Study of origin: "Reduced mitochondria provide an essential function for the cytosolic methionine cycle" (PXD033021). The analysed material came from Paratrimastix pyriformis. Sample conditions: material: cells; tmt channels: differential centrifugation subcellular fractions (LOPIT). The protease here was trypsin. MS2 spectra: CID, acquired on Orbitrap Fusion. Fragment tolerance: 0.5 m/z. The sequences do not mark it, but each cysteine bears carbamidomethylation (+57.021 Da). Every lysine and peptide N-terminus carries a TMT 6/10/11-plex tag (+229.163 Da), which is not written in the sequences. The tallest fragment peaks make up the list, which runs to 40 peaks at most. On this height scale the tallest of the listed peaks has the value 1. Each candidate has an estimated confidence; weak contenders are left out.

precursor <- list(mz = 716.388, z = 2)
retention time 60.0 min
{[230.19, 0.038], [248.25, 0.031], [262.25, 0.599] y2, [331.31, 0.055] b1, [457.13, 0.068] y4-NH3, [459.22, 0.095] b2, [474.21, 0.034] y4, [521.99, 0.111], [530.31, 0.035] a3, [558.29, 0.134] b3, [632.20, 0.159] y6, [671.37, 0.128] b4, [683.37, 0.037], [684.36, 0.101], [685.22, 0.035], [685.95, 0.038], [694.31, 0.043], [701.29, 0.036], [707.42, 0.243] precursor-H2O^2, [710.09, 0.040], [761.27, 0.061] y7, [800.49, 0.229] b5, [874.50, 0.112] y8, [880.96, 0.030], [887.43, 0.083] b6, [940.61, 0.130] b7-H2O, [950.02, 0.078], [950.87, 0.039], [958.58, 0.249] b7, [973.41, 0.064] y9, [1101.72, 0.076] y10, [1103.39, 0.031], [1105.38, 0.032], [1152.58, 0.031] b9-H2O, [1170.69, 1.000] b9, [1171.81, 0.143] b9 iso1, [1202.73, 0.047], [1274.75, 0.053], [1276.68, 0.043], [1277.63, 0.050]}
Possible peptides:
1. TQVIESAPDSR	0.99
Theoretical neutral mass: 1430.7568 Da
Share of listed intensity explained: 80%
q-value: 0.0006
Source protein: Flagellar associated protein (PAPYR_4314, A0ABQ8UMR4)